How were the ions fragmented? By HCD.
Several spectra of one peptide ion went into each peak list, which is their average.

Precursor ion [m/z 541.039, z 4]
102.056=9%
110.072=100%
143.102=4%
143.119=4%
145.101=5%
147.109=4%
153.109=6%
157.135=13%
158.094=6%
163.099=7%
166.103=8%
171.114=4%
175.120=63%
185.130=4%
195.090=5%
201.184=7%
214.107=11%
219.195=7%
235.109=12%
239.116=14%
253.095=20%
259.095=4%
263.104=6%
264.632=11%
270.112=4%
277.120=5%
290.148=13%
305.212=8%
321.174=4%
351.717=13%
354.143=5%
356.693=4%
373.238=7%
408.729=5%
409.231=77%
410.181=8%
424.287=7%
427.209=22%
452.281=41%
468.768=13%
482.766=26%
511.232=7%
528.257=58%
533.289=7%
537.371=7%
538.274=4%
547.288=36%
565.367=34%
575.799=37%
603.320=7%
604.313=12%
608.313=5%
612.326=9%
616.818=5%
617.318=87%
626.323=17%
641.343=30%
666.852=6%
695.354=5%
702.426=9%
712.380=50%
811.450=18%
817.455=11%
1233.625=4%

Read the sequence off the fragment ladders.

The neutral mass calculated from the precursor m/z 541.039 and charge 4+ is 2160.127 Da.

y ladder, starting at 19.018 for water plus a proton, read from the C-terminus:
y1 175.120: +156.102 = R
y2 290.148: +115.028 = D
y3 427.209: +137.061 = H
y4 528.257: +101.048 = T
y5 641.343: +113.086 = L/I
y6 712.380: +71.037 = A
y7 811.450: +99.070 = V
Last y ion to MH+: 1349.68 = a gap, left open

b ladder, starting at 1.007 for a proton, read from the N-terminus:
b1 452.281: +451.274 = F with the terminal +304.21
b2 565.367: +113.086 = L/I
b3 702.426: +137.059 = H
b4 817.455: +115.029 = D

Between the cleavages of b 817.455 and y 811.450, by the precursor mass: 533.24 = a gap, left open

Together the steps give (+304.21)-FLHD[gap 533.24]VALTHDR, with each open stretch written as its mass. Leu and Ile weigh the same, so both are written L.

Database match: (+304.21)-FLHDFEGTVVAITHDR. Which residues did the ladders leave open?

The gap of 533.24 is FEGTV, calculated 533.249.
Whole peptide: calculated 2160.127 Da, measured 2160.127.

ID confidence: very high, 99%
Assigned peaks:
110.072  Imm-H
617.318  b8-H2O++
409.231  b4++
175.120  y1
528.257  y4
712.380  y6
452.281  b1
575.799  b7++
547.288  b6++
565.367  b2
641.343  y5
482.766  b5++
427.209  y3
253.095  internal HD
811.450  y7
626.323  b8++
239.116  internal TH
351.717  b3++
290.148  y2
157.135  internal AI-CO
235.109  internal DF-CO
264.632  y4++
214.107  y3++
817.455  b4
102.056  Imm-E
702.426  b3
410.181  y3-NH3
305.212  cleaved tag
511.232  y4-NH3
424.287  a1
537.371  a2
263.104  internal DF
666.852  b9-H2O++
158.094  y1-NH3
354.143  internal THD
277.120  internal FE
695.354  y6-NH3
356.693  y6++
171.114  internal VA
321.174  y5++
185.130  internal AI
1233.625  b8-H2O
143.119  internal VA-CO